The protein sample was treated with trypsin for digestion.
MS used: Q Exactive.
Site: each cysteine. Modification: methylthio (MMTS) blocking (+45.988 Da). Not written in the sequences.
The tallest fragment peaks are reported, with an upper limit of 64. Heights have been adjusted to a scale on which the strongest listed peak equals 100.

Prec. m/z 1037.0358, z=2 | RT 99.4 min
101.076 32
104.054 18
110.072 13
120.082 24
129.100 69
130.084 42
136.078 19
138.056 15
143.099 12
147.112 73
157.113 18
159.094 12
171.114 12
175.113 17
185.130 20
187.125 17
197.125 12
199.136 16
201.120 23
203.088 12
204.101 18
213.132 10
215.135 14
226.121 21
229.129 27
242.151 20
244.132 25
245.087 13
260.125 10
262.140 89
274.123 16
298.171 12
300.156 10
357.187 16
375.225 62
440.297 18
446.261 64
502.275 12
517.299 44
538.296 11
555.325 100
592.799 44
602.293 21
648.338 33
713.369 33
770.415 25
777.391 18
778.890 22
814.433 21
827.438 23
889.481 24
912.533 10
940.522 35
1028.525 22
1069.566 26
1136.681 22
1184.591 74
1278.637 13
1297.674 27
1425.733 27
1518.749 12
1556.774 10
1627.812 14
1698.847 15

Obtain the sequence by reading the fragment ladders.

Taking the precursor at m/z 1037.0358 with its charge of 2+, we get a neutral mass of 2072.057 Da.

Series: y; read from: C-terminus; start: water plus a proton (19.018):
y1 147.112: +128.094 = K
y2 262.140: +115.028 = D
y3 375.225: +113.085 = L/I
y4 446.261: +71.036 = A
y5 517.299: +71.038 = A
y6 648.338: +131.039 = M
y8 889.481: +241.143 = a gap consistent with L/I + Q
y 1518.749: +629.268 = a gap (residues unknown)
From the end of the y ladder to the whole peptide (MH+): 554.32 = a gap (residues unknown)

For the b series, read from the N-terminus and start from a proton (1.007):
b 440.297: +439.290 = a gap (residues unknown)
b 555.325: +115.028 = D
b 770.415: +215.090 = a gap consistent with N + T, or Q + S
b 827.438: +57.023 = G
b 940.522: +113.084 = L/I
b 1069.566: +129.044 = E
b 1184.591: +115.025 = D
b 1297.674: +113.083 = L/I
b 1425.733: +128.059 = Q
b 1556.774: +131.041 = M
b 1627.812: +71.038 = A
b 1698.847: +71.035 = A
From the last b ion to the whole peptide (MH+ - H2O): 356.21 = a gap (residues unknown)

From these steps alone: [439.290 Da]D[215.090 Da]GLEDLQMAALDK. L = Leu or Ile.

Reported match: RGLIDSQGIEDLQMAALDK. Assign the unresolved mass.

Gap 439.290 -> RGLI (439.291)
Gap 215.090 -> SQ (215.091)
Calculated mass 2072.057 Da; observed 2072.057 Da.

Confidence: 99%
What each peak is: 104.054 is Imm-M; 130.084 is y1-NH3; 147.112 is y1; 171.114 is internal-GL; 185.130 is internal-AL; 242.151 is internal-LQ; 244.132 is y2-H2O; 262.140 is y2; 274.123 is internal-MAA; 300.156 is internal-GIE; 375.225 is y3; 440.297 is b4; 446.261 is y4; 517.299 is y5; 538.296 is b5-NH3; 555.325 is b5; 592.799 is b11(2+); 648.338 is y6; 713.369 is b13(2+); 770.415 is b7; 778.890 is b14(2+); 827.438 is b8; 889.481 is y8; 912.533 is a9; 940.522 is b9; 1028.525 is precursor-NH3(2+); 1069.566 is b10; 1184.591 is b11; 1297.674 is b12; 1425.733 is b13; 1518.749 is y14; 1556.774 is b14; 1627.812 is b15; 1698.847 is b16